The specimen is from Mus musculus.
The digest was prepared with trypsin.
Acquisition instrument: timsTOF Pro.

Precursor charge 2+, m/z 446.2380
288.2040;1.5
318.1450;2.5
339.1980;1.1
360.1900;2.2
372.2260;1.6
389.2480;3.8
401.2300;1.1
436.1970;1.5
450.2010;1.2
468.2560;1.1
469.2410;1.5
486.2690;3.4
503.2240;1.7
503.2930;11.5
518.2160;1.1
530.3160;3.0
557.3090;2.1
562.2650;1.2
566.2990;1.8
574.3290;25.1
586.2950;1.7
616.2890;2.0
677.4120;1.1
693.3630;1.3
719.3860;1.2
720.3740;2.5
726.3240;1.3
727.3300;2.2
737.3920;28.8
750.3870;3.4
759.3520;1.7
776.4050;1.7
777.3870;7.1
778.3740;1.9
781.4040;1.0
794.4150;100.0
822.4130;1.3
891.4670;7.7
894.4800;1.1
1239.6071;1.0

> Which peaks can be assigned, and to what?
| m/z | ion |
|---|---|
| 288.2040 | y2+ +LR |
| 389.2480 | y3+ +T |
| 503.2930 | y4+ +N |
| 574.3290 | y5+ +A |
| 737.3920 | y6+ +Y |
| 794.4150 | y7+ +G |
| 318.1450 | b3+ +PGY |
| 503.2240 | b5+ +AN |
| 372.2260 | y3-NH3+ |
| 486.2690 | y4-NH3+ |
| 557.3090 | y5-NH3+ |
| 719.3860 | y6-H2O+ |
| 720.3740 | y6-NH3+ |
| 776.4050 | y7-H2O+ |
| 777.3870 | y7-NH3+ |
| 891.4670 | precursor+ |
| 450.2010 | int. YANT |

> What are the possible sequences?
{"PGYANTLR": "99%"}